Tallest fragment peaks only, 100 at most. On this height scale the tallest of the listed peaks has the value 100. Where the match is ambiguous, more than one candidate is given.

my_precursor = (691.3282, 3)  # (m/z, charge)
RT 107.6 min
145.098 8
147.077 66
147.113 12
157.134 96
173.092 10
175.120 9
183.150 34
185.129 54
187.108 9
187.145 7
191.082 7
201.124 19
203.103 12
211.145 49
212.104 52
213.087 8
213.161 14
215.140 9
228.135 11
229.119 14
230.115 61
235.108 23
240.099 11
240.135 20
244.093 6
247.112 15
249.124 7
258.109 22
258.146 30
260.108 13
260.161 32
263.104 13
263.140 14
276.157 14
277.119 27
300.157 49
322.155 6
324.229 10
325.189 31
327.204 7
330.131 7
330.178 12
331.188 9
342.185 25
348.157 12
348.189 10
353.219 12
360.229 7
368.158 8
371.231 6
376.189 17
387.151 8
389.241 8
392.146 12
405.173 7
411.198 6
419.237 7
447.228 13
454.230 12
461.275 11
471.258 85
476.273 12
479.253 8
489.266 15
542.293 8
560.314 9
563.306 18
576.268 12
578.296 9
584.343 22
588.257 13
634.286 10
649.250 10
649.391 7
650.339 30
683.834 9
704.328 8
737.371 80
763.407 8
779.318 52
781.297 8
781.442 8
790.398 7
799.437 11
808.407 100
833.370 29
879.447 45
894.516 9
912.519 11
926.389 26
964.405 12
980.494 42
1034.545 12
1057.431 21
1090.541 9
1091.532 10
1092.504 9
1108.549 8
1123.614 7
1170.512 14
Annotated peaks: 147.113 [y1]; 157.134 [a2]; 185.129 [b2]; 212.104 [internal AAS-H2O]; 230.115 [internal AAS]; 258.146 [y2-H2O]; 276.157 [y2]; 300.157 [b3]; 371.231 [y3-H2O]; 376.189 [internal LDF]; 387.151 [internal EQE]; 389.241 [y3]; 392.146 [internal DFE]; 447.228 [b4]; 476.273 [y4]; 563.306 [y5]; 576.268 [b5]; 650.339 [y6]; 704.328 [b6]; 737.371 [y7]; 790.398 [y8-H2O]; 808.407 [y8]; 833.370 [b7]; 879.447 [y9]; 964.405 [b8]; 980.494 [y10]; 1090.541 [y11-H2O]; 1091.532 [y11-NH3]; 1108.549 [y11]
Proposed peptides:
  ALDFEQEMQTAASSSSIEK - toss-up
  ALDFEQEMQTAASSSSLEK - toss-up
These differ only by I and L, which have the same mass.

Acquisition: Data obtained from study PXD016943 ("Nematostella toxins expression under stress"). Species sampled: Nematostella vectensis. Conditions of this sample: material: whole polyps (3 females pooled); strain: North Carolina population; treatment: control (20 °C, normal conditions). Proteolysis was carried out with trypsin. Spectra were acquired by HCD fragmentation; the instrument was Q Exactive.